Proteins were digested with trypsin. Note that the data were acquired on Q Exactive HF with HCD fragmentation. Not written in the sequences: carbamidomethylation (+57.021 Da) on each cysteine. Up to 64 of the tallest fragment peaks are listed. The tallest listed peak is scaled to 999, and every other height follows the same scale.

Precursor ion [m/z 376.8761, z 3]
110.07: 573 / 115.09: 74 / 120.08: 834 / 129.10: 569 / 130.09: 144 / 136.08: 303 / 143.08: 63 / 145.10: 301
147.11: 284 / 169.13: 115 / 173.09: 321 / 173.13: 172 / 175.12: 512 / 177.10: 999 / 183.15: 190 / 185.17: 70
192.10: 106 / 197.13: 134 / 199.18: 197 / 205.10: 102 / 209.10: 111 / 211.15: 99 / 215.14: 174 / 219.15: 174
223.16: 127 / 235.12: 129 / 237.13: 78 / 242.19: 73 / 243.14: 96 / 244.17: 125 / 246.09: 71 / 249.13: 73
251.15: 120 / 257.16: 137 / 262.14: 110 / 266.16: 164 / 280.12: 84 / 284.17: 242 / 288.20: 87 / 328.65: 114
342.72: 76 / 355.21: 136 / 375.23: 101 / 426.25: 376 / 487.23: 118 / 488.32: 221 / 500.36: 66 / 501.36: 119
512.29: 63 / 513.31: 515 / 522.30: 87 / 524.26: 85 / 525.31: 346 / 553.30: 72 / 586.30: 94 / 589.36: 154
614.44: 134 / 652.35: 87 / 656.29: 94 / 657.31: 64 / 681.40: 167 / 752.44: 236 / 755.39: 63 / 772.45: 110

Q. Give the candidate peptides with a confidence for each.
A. GFTAAGVVAAHK (0.99)

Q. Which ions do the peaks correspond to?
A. immonium H = 110.07 | immonium F = 120.08 | y1-H2O = 129.10 | y1-NH3 = 130.09 | y1 = 147.11 | a2 = 177.10 | b2 = 205.10 | y2-H2O = 266.16 | y2 = 284.17 | y3 = 355.21 | y4 = 426.25 | b6-H2O = 487.23 | y5 = 525.31 | b7-H2O = 586.30 | y7 = 681.40 | y8 = 752.44

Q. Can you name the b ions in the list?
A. b2.

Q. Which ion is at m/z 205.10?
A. Peak m/z 205.10 -> b2: the first 2 residues (GF), charge 1+.